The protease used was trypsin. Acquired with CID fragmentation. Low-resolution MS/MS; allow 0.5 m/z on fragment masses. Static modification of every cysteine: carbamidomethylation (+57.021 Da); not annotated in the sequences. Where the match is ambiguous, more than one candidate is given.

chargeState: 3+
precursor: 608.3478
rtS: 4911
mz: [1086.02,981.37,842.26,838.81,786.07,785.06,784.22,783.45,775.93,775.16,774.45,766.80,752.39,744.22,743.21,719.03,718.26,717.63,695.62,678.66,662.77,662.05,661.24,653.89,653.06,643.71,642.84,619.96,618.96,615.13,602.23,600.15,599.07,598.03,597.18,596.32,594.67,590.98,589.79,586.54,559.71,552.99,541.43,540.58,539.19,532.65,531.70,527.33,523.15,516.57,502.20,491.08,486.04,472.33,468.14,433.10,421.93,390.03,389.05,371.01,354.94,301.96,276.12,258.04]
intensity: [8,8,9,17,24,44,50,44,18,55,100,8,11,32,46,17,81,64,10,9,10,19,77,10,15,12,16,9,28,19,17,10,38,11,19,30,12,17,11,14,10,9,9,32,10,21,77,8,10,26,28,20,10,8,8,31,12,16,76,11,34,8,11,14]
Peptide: AGEPLANVGATVQLLIEK
P(correct): 99%
Alternative assignments: none
Modifications: none | Formula: C81H139N21O26 | Precursor error: +0.9 ppm | Matched intensity: 53% | Residues whose order the peaks leave open: A1-E3, G9-A10, E17-K18
What each peak is: 276.12: y2+, 389.05: y3+, 502.20: y4+, 615.13: y5+, 743.21: y6+, 842.26: y7+, 472.33: y8++, 642.84: y12++, 678.66: y13++, 783.45: y15++, 354.94: b4+, 468.14: b5+, 539.19: b6+, 653.06: b7+, 752.39: b8+, 981.37: b11+, 491.08: b11++, 540.58: b12++, 661.24: b14++, 718.26: b15++, 774.45: b16++, 371.01: y3-H2O+, 531.70: b12-H2O++, 258.04: b3+ or y2-H2O+, 838.81: b17++ or y16-H2O++, 602.23: prec-H2O+++, 390.03: y3+ M+1